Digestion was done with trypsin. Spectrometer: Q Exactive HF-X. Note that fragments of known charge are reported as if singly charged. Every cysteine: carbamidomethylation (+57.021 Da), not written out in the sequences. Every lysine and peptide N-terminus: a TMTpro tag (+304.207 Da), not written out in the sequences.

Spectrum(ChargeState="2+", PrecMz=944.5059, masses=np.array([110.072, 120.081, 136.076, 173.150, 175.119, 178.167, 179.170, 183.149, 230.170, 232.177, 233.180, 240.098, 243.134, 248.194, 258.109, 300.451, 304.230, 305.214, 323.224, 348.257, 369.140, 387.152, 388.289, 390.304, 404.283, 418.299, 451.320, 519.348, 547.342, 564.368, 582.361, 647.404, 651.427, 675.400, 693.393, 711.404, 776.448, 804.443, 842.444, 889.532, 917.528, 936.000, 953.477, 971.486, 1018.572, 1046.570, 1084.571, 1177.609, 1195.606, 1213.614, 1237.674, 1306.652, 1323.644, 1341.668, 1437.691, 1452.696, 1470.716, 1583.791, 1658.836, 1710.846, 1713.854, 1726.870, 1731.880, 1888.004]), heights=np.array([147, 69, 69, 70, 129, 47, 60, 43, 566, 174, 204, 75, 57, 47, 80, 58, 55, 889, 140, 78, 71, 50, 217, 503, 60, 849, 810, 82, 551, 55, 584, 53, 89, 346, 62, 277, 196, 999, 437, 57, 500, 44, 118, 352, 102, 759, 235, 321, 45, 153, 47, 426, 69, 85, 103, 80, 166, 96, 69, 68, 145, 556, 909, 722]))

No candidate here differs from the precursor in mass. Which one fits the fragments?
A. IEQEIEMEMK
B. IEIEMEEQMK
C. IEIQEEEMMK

A, IEQEIEMEMK.

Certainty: high, 99%
What each peak is:
y1	451.320
y2	582.361
y3	711.404
y4	842.444
y5	971.486
y6	1084.571
y7	1213.614
y8	1341.668
y9	1470.716
b1	418.299
b2	547.342
b3	675.400
b4	804.443
b5	917.528
b6	1046.570
b7	1177.609
b8	1306.652
b9	1437.691
y3-H2O	693.393
y5-H2O	953.477
y7-H2O	1195.606
y9-H2O	1452.696
a1	390.304
a2	519.348
a3	647.404
a4	776.448
a5	889.532
a6	1018.572
prec-NH3^2	936.000
prec	1888.004
internal EQ-H2O	240.098
internal EI	243.134
internal EQ	258.109
internal EQE-H2O	369.140
internal EQE	387.152
whole tag	305.214